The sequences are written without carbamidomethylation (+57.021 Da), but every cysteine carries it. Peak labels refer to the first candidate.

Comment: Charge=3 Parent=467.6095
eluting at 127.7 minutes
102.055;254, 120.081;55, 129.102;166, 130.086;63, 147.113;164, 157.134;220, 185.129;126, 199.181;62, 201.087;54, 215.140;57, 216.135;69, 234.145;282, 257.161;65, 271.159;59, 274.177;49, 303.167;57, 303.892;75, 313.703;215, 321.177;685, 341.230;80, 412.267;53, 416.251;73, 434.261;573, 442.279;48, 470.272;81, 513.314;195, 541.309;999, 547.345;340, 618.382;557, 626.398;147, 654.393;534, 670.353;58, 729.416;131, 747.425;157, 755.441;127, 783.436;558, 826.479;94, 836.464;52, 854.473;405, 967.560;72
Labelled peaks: 147.113 = y1 +K; 234.145 = y2 +S; 321.177 = y3 +S; 434.261 = y4 +L; 547.345 = y5 +L; 274.177 = y5^2+; 618.382 = y6 +A; 747.425 = y7 +E; 185.129 = b2 +AL; 341.230 = b3 +R; 412.267 = b4 +A; 541.309 = b5 +E; 271.159 = b5^2+; 654.393 = b6 +L; 783.436 = b7 +E; 854.473 = b8 +A; 967.560 = b9 +L; 129.102 = y1-H2O; 130.086 = y1-NH3; 216.135 = y2-H2O; 303.167 = y3-H2O; 416.251 = y4-H2O; 729.416 = y7-H2O; 836.464 = b8-H2O; 157.134 = a2; 513.314 = a5; 626.398 = a6; 755.441 = a7; 826.479 = a8; 201.087 = AE internal; 470.272 = LRAE internal; 102.055 = imm. E
Putative peptide: ALRAELEALLSSK (0.99)
Modified residues: none | Molecular formula: C61H109N17O20 | Calculated monoisotopic mass: 1399.8035 Da | Precursor mass error: +2.3 ppm | Backbone bonds with an ion: 11 of 12 | Precursor neutral mass: 1399.807 Da

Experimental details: This one is from Homo sapiens. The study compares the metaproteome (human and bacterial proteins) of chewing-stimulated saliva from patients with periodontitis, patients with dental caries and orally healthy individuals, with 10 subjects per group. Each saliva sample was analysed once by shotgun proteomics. Conditions of this sample: material: stimulated saliva; extract: LysC and trypsin digest; method: nano-LC C18 reversed phase, Q Exactive HF, top12 DDA HCD. Cleavage enzyme: trypsin. These are HCD spectra.